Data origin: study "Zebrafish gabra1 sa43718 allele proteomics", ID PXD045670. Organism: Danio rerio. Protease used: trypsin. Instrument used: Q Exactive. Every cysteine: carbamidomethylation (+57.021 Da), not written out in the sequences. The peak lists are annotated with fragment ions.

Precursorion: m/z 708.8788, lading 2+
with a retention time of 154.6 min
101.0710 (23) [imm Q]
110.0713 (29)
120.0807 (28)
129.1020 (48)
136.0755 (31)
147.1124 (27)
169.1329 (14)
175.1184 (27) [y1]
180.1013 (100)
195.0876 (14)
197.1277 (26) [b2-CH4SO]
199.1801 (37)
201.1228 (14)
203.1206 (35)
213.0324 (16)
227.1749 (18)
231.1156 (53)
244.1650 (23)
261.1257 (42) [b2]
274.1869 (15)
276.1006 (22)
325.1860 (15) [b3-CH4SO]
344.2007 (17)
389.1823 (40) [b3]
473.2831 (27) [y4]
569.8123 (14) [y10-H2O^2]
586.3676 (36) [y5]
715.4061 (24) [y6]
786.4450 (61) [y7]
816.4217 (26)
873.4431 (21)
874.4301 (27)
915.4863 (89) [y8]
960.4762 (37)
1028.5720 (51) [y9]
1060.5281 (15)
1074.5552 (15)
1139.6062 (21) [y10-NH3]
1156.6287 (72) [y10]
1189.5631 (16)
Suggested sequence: IM(ox)QLEAELGQLR - 99%
Calculated mass: 1415.7443 Da
Error: -0.8 ppm
Share of listed intensity explained: 45%
Backbone bonds with an ion: 8 of 11
From protein: Zgc:92380 (zgc:92380, E7FAL7)
Organism: Danio rerio
Precursor neutral mass: 1415.743 Da
Order not fixed by the main ion series: I1-M2, G9-L11